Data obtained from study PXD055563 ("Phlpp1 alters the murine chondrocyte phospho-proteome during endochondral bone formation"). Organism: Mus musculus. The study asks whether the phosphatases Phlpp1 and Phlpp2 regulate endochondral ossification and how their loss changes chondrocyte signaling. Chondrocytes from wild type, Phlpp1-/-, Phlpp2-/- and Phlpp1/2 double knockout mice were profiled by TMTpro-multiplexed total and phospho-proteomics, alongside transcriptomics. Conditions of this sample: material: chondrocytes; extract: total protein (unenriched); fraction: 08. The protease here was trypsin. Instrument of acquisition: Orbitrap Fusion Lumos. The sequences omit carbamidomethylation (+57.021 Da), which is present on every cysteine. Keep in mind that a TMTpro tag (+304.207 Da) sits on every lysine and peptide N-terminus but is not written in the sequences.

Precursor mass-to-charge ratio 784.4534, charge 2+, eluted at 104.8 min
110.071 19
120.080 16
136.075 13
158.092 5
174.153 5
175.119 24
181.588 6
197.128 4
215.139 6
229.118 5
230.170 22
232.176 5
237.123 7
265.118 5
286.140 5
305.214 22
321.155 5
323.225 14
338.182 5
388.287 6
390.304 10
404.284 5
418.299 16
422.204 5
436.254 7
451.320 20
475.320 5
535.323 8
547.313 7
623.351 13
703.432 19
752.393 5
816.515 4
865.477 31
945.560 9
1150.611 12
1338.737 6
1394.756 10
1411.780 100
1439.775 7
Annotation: 175.119 [y1+] | 338.182 [y2+] | 623.351 [y5+] | 752.393 [y6+] | 865.477 [y7+] | 1150.611 [y10+] | 418.299 [b1+] | 475.320 [b2+] | 703.432 [b4+] | 816.515 [b5+] | 945.560 [b6+] | 158.092 [y1-NH3+] | 321.155 [y2-NH3+] | 422.204 [y3-NH3+] | 390.304 [a1+] | 286.140 [internal GLD] | 136.075 [immonium Y] | 305.214 [intact tag]
Leading candidate: LGLDIEIATYR, probability 99%
Modifications: only the fixed ones
Chemical formula: C65[13C]7H119N15[15N]2O21
Error: -1.2 ppm
Organism: Mus musculus
Order taken from the database: L3-D4, I7-T9